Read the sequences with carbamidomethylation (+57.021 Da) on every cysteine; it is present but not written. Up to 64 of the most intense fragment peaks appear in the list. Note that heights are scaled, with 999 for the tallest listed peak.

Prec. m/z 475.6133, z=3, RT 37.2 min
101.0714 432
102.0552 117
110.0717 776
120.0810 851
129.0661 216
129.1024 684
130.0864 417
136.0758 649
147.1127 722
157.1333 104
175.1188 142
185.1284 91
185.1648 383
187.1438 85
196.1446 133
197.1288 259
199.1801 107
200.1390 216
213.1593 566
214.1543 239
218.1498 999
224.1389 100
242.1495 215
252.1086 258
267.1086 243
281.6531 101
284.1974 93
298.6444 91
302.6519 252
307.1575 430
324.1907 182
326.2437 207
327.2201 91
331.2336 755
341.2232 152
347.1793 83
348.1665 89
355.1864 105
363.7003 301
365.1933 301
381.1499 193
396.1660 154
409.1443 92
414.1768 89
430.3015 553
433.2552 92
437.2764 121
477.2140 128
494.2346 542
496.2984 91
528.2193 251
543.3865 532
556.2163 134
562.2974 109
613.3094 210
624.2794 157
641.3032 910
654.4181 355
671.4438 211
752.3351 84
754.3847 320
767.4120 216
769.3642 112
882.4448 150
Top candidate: INHEFLQLVLAK, almost certain
PTMs: none; Chemical formula: C67H109N17O17; Calculated monoisotopic mass: 1423.8187 Da; Error: -0.5 ppm; Intensity explained: 75%; Bonds covered: 9 of 11; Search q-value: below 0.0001; Source protein: Alpha-1,4 glucan phosphorylase (EmuJ_000501600, A0A068Y3L6); Position in protein: 403-414; Neutral mass: 1423.818 Da
Peak identities:
101.0714 432 imm Q
102.0552 117 imm E
110.0717 776 imm H
120.0810 851 imm F
129.0661 216 ?
129.1024 684 y_1-H2O
130.0864 417 y_1-NH3
136.0758 649 ?
147.1127 722 y_1
157.1333 104 LA-CO internal
175.1188 142 ?
185.1284 91 LA internal
185.1648 383 LV-CO internal
187.1438 85 ?
196.1446 133 ?
197.1288 259 ?
199.1801 107 ?
200.1390 216 a_2
213.1593 566 LV internal
214.1543 239 LQ-CO internal
218.1498 999 y_2
224.1389 100 ?
242.1495 215 LQ internal
252.1086 258 NH internal
267.1086 243 HE internal
281.6531 101 ?
284.1974 93 VLA internal
298.6444 91 ?
302.6519 252 ?
307.1575 430 ?
324.1907 182 ?
326.2437 207 LVL internal
327.2201 91 ?
331.2336 755 y_3
341.2232 152 ?
347.1793 83 b_3-H2O
348.1665 89 b_3-NH3
355.1864 105 ?
363.7003 301 ?
365.1933 301 b_3
381.1499 193 NHE internal
396.1660 154 HEF-H2O internal
409.1443 92 ?
414.1768 89 HEF internal
430.3015 553 y_4
433.2552 92 ?
437.2764 121 ?
477.2140 128 ?
494.2346 542 b_4
496.2984 91 ?
528.2193 251 NHEF internal
543.3865 532 y_5
556.2163 134 ?
562.2974 109 ?
613.3094 210 a_5
624.2794 157 b_5-NH3
641.3032 910 b_5
654.4181 355 y_6-NH3
671.4438 211 y_6
752.3351 84 ?
754.3847 320 b_6
767.4120 216 ?
769.3642 112 ?
882.4448 150 b_7

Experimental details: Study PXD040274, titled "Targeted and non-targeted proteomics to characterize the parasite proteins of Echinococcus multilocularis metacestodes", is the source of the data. The sample originates from Echinococcus multilocularis. Proteins were digested with trypsin. Fragment ions were generated by HCD.